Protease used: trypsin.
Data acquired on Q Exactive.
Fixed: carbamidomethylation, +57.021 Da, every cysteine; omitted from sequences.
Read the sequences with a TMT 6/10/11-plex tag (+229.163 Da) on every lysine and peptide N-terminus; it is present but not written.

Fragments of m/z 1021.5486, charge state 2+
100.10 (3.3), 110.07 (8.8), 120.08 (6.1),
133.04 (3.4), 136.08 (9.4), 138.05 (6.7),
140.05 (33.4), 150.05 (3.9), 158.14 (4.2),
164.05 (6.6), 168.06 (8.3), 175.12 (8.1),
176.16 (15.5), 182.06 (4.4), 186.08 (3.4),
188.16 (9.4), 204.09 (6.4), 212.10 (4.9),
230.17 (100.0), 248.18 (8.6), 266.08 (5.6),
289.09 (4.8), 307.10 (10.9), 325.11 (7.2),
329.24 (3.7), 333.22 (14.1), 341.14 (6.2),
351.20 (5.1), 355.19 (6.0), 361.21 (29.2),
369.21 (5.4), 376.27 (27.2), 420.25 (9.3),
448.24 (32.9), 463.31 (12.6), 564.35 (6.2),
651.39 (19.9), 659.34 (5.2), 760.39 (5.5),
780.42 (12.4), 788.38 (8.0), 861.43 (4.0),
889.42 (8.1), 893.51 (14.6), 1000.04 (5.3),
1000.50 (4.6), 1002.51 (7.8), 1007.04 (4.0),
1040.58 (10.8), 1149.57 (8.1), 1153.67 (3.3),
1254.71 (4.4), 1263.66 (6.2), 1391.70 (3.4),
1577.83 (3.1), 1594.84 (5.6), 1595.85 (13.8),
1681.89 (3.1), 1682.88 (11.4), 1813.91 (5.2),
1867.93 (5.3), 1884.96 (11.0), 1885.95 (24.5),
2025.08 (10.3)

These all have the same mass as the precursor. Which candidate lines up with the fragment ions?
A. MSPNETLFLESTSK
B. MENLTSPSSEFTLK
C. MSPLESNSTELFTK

Answer: A

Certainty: 99%
Explained peaks:
intact tag 230.17
b2 448.24
b1 361.21
y1 376.27
y4 651.39
y6 893.51
a1 333.22
y2 463.31
y5 780.42
y7 1040.58
a2 420.25
b8 1149.57
b6 889.42
b5 788.38
b7 1002.51
y3 564.35
internal PNE 341.14
imm(F) 120.08
y12 1594.84
a5 760.39
b4 659.34
y9 1254.71
a6 861.43
b10 1391.70
y8 1153.67
y13 1681.89
y12-NH3 1577.83